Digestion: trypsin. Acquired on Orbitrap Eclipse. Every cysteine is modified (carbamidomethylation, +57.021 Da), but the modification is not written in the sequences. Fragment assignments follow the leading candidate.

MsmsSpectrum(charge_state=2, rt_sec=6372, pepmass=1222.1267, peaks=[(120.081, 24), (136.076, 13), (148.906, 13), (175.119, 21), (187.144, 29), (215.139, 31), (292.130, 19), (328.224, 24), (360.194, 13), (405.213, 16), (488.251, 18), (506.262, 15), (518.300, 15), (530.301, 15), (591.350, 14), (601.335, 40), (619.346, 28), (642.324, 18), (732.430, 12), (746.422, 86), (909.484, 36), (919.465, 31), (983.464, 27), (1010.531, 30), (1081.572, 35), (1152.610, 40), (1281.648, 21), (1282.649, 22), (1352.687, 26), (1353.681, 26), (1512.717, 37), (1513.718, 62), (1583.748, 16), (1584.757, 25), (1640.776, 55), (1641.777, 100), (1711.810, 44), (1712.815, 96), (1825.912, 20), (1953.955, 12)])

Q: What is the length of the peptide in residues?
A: Residues: 23.

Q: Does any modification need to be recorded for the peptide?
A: No reportable modification.

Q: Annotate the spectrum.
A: 175.119 (y1) | 746.422 (y6) | 909.484 (y7) | 1010.531 (y8) | 1081.572 (y9) | 1152.610 (y10) | 1281.648 (y11) | 1352.687 (y12) | 1512.717 (y13) | 1583.748 (y14) | 1640.776 (y15) | 1711.810 (y16) | 215.139 (b2) | 328.224 (b3) | 619.346 (b6) | 732.430 (b7) | 530.301 (b5-H2O) | 601.335 (b6-H2O) | 187.144 (a2) | 591.350 (a6) | 292.130 (internal YGA) | 405.213 (internal LYGA) | 120.081 (imm F) | 136.076 (imm Y) | 1282.649 (y11 iso1) | 1353.681 (y12 iso1) | 1513.718 (y13 iso1) | 1584.757 (y14 iso1) | 1641.777 (y15 iso1)

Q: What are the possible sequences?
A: TLLYGAIAGACAEAATYPFEVVR, probability 0.99

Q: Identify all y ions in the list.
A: y1, y6, y7, y8, y9, y10, y11, y12, y13, y14, y15 and y16.